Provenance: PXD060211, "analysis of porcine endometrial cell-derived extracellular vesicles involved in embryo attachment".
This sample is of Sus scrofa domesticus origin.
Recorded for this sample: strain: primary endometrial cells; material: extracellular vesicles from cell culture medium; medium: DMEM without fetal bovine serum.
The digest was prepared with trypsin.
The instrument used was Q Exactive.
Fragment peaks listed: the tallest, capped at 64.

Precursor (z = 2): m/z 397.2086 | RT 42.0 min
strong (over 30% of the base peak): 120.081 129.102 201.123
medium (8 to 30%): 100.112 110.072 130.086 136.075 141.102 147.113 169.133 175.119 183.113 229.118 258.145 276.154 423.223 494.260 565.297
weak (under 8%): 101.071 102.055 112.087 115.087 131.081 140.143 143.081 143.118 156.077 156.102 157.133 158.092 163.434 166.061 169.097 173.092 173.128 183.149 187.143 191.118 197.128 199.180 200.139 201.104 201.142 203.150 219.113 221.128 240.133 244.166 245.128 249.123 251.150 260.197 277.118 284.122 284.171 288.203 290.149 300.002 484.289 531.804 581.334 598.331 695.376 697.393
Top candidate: DLAAFEK (98%)
Chemical formula: C36H56N8O12
Error: +1.1 ppm
Intensity explained: 59%
Cleavages seen: 5 of 6
Neutral mass: 792.403 Da
Identified fragments:
102.055  immonium E
115.087  int. AA-CO
120.081  immonium F
129.102  y1-H2O
130.086  y1-NH3
143.081  int. AA
147.113  y1
191.118  int. AF-CO
201.123  a2
219.113  int. AF
229.118  b2
249.123  int. FE-CO
258.145  y2-H2O
276.154  y2
277.118  int. FE
290.149  int. AAF
423.223  y3
494.260  y4
565.297  y5